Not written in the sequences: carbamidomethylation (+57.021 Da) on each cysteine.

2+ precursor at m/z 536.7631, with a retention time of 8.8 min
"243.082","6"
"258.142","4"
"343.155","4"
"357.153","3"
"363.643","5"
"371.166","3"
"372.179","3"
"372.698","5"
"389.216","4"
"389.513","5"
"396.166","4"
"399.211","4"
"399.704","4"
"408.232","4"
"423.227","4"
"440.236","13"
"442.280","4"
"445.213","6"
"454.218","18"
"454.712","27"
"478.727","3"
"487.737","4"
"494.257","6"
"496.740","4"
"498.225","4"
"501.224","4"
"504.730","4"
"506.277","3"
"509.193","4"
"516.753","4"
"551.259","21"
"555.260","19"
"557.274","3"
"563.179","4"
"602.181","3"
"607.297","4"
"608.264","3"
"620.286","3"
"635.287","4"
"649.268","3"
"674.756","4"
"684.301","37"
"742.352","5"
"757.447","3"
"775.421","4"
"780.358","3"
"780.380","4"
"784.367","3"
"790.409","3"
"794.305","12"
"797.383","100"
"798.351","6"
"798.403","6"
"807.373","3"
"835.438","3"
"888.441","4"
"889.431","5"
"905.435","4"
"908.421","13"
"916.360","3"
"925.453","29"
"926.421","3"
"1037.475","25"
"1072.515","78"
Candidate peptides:
1. FQIEDHQR (99%)
Modifications: none
Mass error: +1.8 ppm
Share of listed intensity explained: 57%
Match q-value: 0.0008
Protein match: Oxysterol-binding protein homolog 6 (OSH6, Q02201)
Protein positions: 352-359
Observed mass: 1071.512 Da
Order not shown by the fragments: H6-R8
Fragment ions:
- 389.216: b(3)
- 440.236: y(3)
- 454.218: y(7)-H2O++
- 454.712: y(7)-NH3++
- 555.260: y(4)
- 684.301: y(5)
- 780.358: y(6)-NH3
- 797.383: y(6)
- 908.421: y(7)-NH3
- 925.453: y(7)
- 1072.515: prec

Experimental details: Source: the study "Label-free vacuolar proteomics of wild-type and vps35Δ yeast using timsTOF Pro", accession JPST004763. Sample organism: Saccharomyces cerevisiae. Sample details: strain: BY4741; material: isolated vacuoles; genotype: wild type; time: stationary phase. Enzyme used for proteolysis: trypsin. The mass spectrometer was timsTOF Pro.